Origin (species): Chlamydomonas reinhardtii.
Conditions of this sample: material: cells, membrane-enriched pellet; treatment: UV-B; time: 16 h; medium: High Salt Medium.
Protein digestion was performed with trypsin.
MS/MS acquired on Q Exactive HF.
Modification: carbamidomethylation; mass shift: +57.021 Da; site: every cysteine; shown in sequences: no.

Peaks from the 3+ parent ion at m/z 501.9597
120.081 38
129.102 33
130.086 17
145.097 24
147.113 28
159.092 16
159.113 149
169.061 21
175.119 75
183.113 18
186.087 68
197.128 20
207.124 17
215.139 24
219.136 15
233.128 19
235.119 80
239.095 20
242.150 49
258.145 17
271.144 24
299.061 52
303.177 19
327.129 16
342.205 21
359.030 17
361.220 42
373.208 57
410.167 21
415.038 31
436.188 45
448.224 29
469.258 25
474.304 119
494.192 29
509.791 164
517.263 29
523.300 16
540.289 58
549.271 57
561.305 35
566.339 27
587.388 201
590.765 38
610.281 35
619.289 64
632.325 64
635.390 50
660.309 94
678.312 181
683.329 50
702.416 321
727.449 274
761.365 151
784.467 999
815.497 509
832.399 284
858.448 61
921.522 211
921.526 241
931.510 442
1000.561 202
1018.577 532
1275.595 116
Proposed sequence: SVVSIPHGPSIIAAR
Assignment confidence: good, 90%
Competing matches: none close
Chemical formula: C67H114N20O19
Explained intensity: 40%
Backbone bonds with an ion: 6 of 14
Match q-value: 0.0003
Protein match: Fructose-bisphosphate aldolase 1, chloroplastic (ALDCHL, Q42690)
Position in protein: 167-181
Organism: Chlamydomonas reinhardtii
Measured neutral mass: 1502.857 Da
Peak assignments: a2 159.113, y1 175.119, b4 373.208, y10 2+ 509.791, y11 2+ 566.339, y7 727.449, y8 784.467, y9 921.526, y10-H2O 1000.561, y10 1018.577